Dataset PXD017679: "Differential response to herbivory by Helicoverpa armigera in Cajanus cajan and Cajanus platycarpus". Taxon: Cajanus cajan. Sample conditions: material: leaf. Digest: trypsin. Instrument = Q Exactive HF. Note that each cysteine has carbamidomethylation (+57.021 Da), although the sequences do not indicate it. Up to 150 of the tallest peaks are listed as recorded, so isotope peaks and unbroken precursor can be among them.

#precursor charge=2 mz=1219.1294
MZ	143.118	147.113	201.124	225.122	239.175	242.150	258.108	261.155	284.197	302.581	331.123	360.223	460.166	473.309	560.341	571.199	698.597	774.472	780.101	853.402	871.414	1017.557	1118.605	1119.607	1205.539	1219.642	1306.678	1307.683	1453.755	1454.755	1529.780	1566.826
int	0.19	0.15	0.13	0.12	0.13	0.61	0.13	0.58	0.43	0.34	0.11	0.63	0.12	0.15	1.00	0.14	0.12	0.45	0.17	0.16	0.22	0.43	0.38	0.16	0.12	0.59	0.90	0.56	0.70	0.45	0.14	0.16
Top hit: GLLQSDQELFSTTGADTISIVNK - firm, 99%
Chemical formula: C105H173N27O39 | Calculated monoisotopic mass: 2436.2384 Da | Precursor mass error: +2.4 ppm | Backbone bonds with an ion: 12 of 22 | Taxon: Cajanus cajan | Precursor neutral mass: 2436.244 Da
Explained peaks:
560.341,y5
1306.678,y13
1453.755,y14
360.223,y3
242.150,internal-LQ
261.155,y2
1307.683,y13 M+1
774.472,y7
1454.755,y14 M+1
1017.557,y10
284.197,b3
1118.605,y11
871.414,b8
143.118,a2
1119.607,y11 M+1
853.402,b8-H2O
1566.826,y15
473.309,y4
147.113,y1
201.124,internal-IS
258.108,internal-QE
460.166,internal-SDQE
331.123,internal-QSD